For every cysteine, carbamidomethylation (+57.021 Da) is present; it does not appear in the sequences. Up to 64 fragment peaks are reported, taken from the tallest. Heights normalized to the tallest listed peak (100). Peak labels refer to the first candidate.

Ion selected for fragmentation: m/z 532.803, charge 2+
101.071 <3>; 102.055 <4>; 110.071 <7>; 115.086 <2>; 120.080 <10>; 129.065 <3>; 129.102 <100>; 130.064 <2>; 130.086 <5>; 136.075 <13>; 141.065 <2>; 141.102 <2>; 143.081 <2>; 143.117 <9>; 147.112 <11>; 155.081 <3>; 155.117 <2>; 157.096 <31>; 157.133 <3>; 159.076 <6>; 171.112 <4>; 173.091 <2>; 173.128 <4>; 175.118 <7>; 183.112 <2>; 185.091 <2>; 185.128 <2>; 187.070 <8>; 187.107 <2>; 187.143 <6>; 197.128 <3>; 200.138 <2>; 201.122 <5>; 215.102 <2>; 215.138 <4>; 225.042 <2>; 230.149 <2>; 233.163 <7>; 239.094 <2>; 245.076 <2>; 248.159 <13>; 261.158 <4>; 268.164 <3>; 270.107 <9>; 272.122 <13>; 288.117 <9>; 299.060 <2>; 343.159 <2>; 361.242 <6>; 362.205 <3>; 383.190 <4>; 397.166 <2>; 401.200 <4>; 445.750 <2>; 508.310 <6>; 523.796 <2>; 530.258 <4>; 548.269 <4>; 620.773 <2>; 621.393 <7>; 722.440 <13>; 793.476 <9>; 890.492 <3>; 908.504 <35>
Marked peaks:
mz,ion
147.11,y1 +K
248.16,y2 +T
361.24,y3 +I
508.31,y4 +F
621.39,y5 +L
722.44,y6 +T
793.48,y7 +A
908.50,y8 +D
157.10,b2 +GV
272.12,b3 +D
343.16,b4 +A
130.09,y1-NH3
230.15,y2-H2O
890.49,y8-H2O
445.75,y8-H2O²⁺
129.10,a2
523.80,p-H2O²⁺
155.08,int. AT-H2O
159.08,int. DA-CO
173.09,int. AT
187.07,int. DA
187.11,int. VD-CO
187.14,int. TL-CO
197.13,int. TL-H2O
215.10,int. VD
215.14,int. TL
233.16,int. LF-CO
261.16,int. LF
270.11,int. DAT-H2O
288.12,int. DAT
362.21,int. TLF
401.20,int. DATL
120.08,imm F
Best match: GVDATLFITK
How sure: 99%
PTMs: none
Molecular formula: C49H81N11O15
Share of listed intensity explained: 76%
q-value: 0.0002
Precursor neutral mass: 1063.591 Da

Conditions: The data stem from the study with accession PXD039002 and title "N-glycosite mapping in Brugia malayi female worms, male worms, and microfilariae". Biological source: Brugia malayi. Sample details: material: whole worms; time: adult male; treatment: PNGase F deglycosylation in 18O water; extract: total tryptic peptides (no enrichment). Protein digestion was performed with trypsin. MS instrument: Q Exactive.